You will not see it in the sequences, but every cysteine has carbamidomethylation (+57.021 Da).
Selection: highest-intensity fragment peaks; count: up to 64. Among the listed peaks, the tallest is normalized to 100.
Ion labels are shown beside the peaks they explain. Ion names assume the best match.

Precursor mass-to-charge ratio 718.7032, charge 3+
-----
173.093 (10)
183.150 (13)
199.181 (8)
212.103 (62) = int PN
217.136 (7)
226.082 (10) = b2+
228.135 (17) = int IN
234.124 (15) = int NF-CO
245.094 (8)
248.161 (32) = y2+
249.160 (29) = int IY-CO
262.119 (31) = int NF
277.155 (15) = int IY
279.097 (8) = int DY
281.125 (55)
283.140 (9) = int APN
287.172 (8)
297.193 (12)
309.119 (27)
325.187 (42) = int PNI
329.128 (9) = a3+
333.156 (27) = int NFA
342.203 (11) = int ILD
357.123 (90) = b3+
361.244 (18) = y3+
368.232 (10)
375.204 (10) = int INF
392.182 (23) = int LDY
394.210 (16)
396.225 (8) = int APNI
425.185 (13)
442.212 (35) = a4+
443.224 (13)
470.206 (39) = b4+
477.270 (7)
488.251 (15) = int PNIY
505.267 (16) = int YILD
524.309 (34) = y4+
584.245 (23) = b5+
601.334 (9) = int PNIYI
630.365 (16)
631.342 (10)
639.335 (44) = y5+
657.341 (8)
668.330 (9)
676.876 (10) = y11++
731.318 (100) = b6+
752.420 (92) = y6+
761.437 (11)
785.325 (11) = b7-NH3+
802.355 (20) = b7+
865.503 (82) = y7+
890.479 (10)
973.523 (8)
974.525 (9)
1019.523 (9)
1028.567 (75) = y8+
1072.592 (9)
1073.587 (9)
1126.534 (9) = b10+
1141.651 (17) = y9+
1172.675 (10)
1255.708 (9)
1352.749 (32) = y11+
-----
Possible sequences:
  [-17.0265]-QNMINFAPNIYILDYLTK - secure, 99%
Modified residues: cyclisation to pyroglutamate on the N-terminus; Formula: C101H152N22O28S; Precursor mass error: +0.5 ppm; Share of listed intensity explained: 77%; Protein: CD109 antigen (CD109, Q6YHK3); Protein positions: 924-941; Taxon: Homo sapiens; Order not shown by the fragments: Q1-N2, P8-N9, T17-K18

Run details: The biological source of the sample is Homo sapiens. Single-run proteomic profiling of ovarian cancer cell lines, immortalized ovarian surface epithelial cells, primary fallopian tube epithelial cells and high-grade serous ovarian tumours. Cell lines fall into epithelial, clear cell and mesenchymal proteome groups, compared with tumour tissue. The sample: material: high-grade serous ovarian tumour tissue; clinical group: high-grade serous ovarian cancer. Ion dissociation was performed by HCD.